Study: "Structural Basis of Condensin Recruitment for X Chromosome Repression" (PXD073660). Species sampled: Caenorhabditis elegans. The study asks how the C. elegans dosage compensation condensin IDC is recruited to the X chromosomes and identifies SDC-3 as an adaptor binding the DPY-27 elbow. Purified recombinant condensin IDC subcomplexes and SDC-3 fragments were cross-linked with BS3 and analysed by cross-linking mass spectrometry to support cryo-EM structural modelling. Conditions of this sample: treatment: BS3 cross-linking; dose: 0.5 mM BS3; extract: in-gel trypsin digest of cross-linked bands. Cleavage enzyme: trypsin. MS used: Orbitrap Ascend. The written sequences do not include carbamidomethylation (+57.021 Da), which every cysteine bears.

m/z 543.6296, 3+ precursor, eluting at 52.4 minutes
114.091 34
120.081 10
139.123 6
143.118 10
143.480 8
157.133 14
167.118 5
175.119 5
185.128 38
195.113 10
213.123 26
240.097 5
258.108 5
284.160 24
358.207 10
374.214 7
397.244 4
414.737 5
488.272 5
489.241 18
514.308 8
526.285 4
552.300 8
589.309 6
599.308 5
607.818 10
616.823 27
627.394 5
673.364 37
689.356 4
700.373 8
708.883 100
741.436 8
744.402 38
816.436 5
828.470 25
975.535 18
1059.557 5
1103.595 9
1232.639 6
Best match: (ac)-VAALEQFSNLRPNK (more likely than not)
Observed mass: 1627.867 Da
Peak identities: y(12)++ = 708.883, a(2) = 185.128, y(13)++ = 744.402, y(11)++ = 673.364, a(1) = 114.091, y(10)++ = 616.823, b(2) = 213.123, y(7) = 828.470, b(3) = 284.160, y(8) = 975.535, y(3) = 358.207, b(2)-H2O = 195.113, Imm-F = 120.081, y(10)-H2O++ = 607.818, y(9) = 1103.595, y(6) = 741.436, y(4) = 514.308, y(9)++ = 552.300, y(12)-NH3++ = 700.373, y(10) = 1232.639, y(5) = 627.394, y(8)++ = 488.272, internal-EQ-H2O = 240.097, internal-EQ = 258.108, y(7)++ = 414.737, b(4) = 397.244, b(5) = 526.285